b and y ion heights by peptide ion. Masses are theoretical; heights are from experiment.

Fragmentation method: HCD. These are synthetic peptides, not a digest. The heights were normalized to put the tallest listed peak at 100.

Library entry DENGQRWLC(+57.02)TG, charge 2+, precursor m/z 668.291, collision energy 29
[177.087, 68%] y2
[245.077, 41%] b2
[337.118, 78%] y3
[359.120, 8%] b3
[416.141, 6%] b4
[443.694, 9%] b7 2+
[450.202, 4%] y4
[500.236, 13%] b8 2+
[544.200, 3%] b5
[546.256, 2%] y9 2+
[580.251, 9%] b9 2+
[700.301, 24%] b6
[792.382, 18%] y6
[886.380, 29%] b7
[920.441, 9%] y7
[977.462, 23%] y8
[999.464, 100%] b8
[1091.505, 22%] y9
[1159.495, 29%] b9

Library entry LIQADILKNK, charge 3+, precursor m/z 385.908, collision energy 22
[147.113, 3%] y1
[227.175, 21%] b2
[261.156, 6%] y2
[308.213, 7%] y5 2+
[355.234, 3%] b3
[365.727, 3%] y6 2+
[389.251, 7%] y3
[401.245, 17%] y7 2+
[465.274, 100%] y8 2+
[502.335, 10%] y4
[521.816, 55%] y9 2+
[541.298, 3%] b5
[615.419, 4%] y5
[730.446, 8%] y6
[801.483, 13%] y7

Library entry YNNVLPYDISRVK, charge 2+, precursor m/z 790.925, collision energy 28
[147.113, 1%] y1
[278.114, 16%] b2
[392.156, 22%] b3
[489.274, 2%] y8 2+
[489.314, 2%] y4
[491.225, 24%] b4
[545.816, 2%] y9 2+
[602.398, 7%] y5
[604.309, 12%] b5
[652.372, 4%] y11 2+
[709.394, 3%] y12 2+
[717.425, 3%] y6
[880.489, 3%] y7
[977.541, 100%] y8
[1090.625, 37%] y9
[1189.694, 4%] y10
[1303.737, 4%] y11

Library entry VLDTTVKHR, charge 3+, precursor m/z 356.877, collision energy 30
[175.119, 70%] y1
[312.178, 62%] y2
[320.698, 43%] y5 2+
[371.222, 76%] y6 2+
[428.735, 58%] y7 2+
[440.273, 100%] y3
[485.277, 41%] y8 2+
[539.341, 45%] y4
[640.389, 63%] y5
[741.437, 39%] y6
[856.464, 32%] y7

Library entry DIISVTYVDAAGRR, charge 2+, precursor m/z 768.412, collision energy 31
[175.119, 41%] y1
[229.118, 51%] b2
[342.202, 23%] b3
[388.242, 4%] y3
[429.234, 17%] b4
[454.241, 6%] y8 2+
[459.279, 4%] y4
[504.765, 8%] y9 2+
[528.303, 3%] b5
[530.316, 100%] y5
[554.299, 8%] y10 2+
[597.815, 20%] y11 2+
[629.350, 12%] b6
[645.343, 16%] y6
[654.357, 29%] y12 2+
[710.899, 88%] y13 2+
[744.411, 9%] y7
[907.474, 9%] y8
[1006.509, 3%] b9
[1008.522, 22%] y9
[1107.591, 6%] y10
[1194.623, 15%] y11
[1361.706, 7%] b13

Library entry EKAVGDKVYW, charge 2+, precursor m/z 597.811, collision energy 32
[205.097, 100%] y1
[258.145, 32%] b2
[329.182, 58%] b3
[368.160, 66%] y2
[428.250, 12%] b4
[533.290, 21%] y9 2+
[595.324, 11%] y4
[728.394, 20%] b7
[767.372, 62%] y6
[827.462, 18%] b8
[866.441, 32%] y7
[937.478, 66%] y8
[990.525, 22%] b9

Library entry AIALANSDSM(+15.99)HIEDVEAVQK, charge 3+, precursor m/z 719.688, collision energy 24
[147.113, 2%] y1
[185.128, 54%] b2
[256.166, 55%] b3
[275.171, 5%] y2
[369.250, 12%] b4
[374.240, 2%] y3
[440.287, 8%] b5
[445.277, 4%] y4
[574.320, 3%] y5
[584.304, 1%] y10 2+
[657.822, 1%] y11 2+
[673.388, 4%] y6
[701.338, 5%] y12 2+
[758.851, 7%] y13 2+
[788.415, 3%] y7
[802.367, 18%] y14 2+
[859.388, 54%] y15 2+
[894.907, 100%] y16 2+
[917.457, 6%] y8
[951.449, 37%] y17 2+
[986.968, 84%] y18 2+
[1030.542, 2%] y9
[1167.600, 2%] y10

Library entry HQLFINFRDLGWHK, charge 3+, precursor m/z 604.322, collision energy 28
[147.113, 21%] y1
[266.125, 50%] b2
[284.172, 14%] y2
[379.209, 7%] b3
[586.304, 14%] b9 2+
[586.802, 14%] y9 2+
[640.357, 7%] y5
[671.357, 14%] b11 2+
[716.878, 29%] y11 2+
[764.396, 43%] b12 2+
[773.420, 100%] y12 2+
[832.926, 21%] b13 2+
[837.449, 79%] y13 2+